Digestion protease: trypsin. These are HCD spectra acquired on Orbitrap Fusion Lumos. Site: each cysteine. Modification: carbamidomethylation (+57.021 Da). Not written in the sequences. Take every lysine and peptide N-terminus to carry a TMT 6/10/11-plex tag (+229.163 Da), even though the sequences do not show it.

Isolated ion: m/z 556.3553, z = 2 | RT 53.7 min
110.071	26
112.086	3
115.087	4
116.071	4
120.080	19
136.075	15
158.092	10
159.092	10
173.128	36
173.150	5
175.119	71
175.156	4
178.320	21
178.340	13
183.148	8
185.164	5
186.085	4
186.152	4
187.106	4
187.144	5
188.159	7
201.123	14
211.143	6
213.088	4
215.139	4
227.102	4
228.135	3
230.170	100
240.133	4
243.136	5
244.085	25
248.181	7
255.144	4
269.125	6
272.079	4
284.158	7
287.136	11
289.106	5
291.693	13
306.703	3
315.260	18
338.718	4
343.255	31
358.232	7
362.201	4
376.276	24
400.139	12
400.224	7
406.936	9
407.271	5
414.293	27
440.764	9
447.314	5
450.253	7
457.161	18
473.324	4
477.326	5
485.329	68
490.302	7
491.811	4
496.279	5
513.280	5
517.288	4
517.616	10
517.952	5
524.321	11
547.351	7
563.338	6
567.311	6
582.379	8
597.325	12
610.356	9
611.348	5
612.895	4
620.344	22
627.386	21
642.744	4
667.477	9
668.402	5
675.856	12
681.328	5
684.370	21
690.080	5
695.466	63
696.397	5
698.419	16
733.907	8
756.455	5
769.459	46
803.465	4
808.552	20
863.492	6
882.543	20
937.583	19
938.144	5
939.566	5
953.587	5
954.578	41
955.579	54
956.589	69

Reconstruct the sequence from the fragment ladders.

The precursor, m/z 556.3553 with charge state 2+, has neutral mass 1110.696 Da.

y ladder (C-terminus first), start = water + proton (19.018):
y1 175.119: +156.101 = R
y? 627.386: +452.267 = an unread stretch
y? 698.419: +71.033 = A
y? 769.459: +71.040 = A
Intact peptide (MH+) less the final y ion: 342.24 = L/I with the terminal +229.16

From the N-terminus, the b series, with one proton (1.007) as its origin:
b1 343.255: +342.248 = L/I with the terminal +229.16
b2 414.293: +71.038 = A
b3 485.329: +71.036 = A
b4 582.379: +97.050 = P
b5 695.466: +113.087 = L/I
b6 808.552: +113.086 = L/I
b7 937.583: +129.031 = E
From the last b ion to the whole peptide (MH+ - H2O): 156.11 = R

The matching sequence is LAAPLLER, which has a calculated mass of 1110.696 Da. The steps do not tell L from I, so the letters chosen there are not shown by the ladders.

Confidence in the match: 99%
Peaks accounted for: 230.170 (cleaved tag) | 175.119 (y1) | 485.329 (b3) | 695.466 (b5) | 769.459 (y7) | 343.255 (b1) | 414.293 (b2) | 627.386 (y5) | 808.552 (b6) | 937.583 (b7) | 315.260 (a1) | 698.419 (y6) | 287.136 (y2-NH3) | 158.092 (y1-NH3) | 610.356 (y5-NH3) | 582.379 (b4) | 400.224 (y3-NH3) | 547.351 (p-H2O(2+)) | 240.133 (internal AAP) | 112.086 (imm R-NH3)